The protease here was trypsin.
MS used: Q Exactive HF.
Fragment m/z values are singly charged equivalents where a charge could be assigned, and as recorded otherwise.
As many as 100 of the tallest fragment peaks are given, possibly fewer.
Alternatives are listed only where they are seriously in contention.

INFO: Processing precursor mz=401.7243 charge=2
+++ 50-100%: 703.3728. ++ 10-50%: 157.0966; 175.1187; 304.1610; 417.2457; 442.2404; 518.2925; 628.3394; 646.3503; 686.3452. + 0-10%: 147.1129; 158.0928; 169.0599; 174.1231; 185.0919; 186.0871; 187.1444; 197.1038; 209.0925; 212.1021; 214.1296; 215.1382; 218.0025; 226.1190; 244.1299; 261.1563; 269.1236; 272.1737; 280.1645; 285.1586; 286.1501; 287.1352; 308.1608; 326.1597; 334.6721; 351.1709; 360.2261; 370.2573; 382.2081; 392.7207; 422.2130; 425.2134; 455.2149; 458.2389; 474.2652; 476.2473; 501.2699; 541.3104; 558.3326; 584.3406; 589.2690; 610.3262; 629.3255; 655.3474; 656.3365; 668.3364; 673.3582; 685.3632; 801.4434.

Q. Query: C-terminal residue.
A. Arginine (R).

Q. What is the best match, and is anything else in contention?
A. VGQTIER
Est. probability: 99%
Competing matches: none found

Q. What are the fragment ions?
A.
| m/z | ion |
|---|---|
| 157.0966 | b2 |
| 158.0928 | y1-17 |
| 175.1187 | y1 |
| 186.0871 | int. GQ |
| 187.1444 | int. TI-28 |
| 215.1382 | int. TI |
| 285.1586 | b3 |
| 286.1501 | y2-18 |
| 287.1352 | y2-17 |
| 304.1610 | y2 |
| 392.7207 | parent-18(2+) |
| 417.2457 | y3 |
| 501.2699 | y4-17 |
| 518.2925 | y4 |
| 629.3255 | y5-17 |
| 646.3503 | y5 |
| 685.3632 | y6-18 |
| 686.3452 | y6-17 |
| 703.3728 | y6 |